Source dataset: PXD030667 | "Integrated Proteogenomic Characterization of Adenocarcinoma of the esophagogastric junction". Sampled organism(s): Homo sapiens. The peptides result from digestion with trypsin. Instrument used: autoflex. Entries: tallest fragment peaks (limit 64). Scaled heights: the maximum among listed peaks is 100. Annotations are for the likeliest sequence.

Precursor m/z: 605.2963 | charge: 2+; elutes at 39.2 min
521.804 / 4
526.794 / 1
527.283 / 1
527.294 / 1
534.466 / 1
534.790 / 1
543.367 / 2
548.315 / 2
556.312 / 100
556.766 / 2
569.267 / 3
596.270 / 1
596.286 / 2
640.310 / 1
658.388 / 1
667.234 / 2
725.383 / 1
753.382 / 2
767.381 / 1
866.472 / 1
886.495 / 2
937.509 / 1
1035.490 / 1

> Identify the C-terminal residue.
That is arginine (R).

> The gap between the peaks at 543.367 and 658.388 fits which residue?
The interval measures 115.021 and matches aspartate (D), residue mass 115.027.

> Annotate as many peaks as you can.
y5	543.37
y6 +D	658.39
y8 +DI	886.50
y9^2 +R	521.80
b5	667.23
b9	1035.49
b5-98	569.27
b6-98	640.31
b7-98	753.38
b8-98	866.47
b9-98	937.51
prec-98^2	556.31

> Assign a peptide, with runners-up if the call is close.
* S[+79.9663]RDIDALLAR: 0.99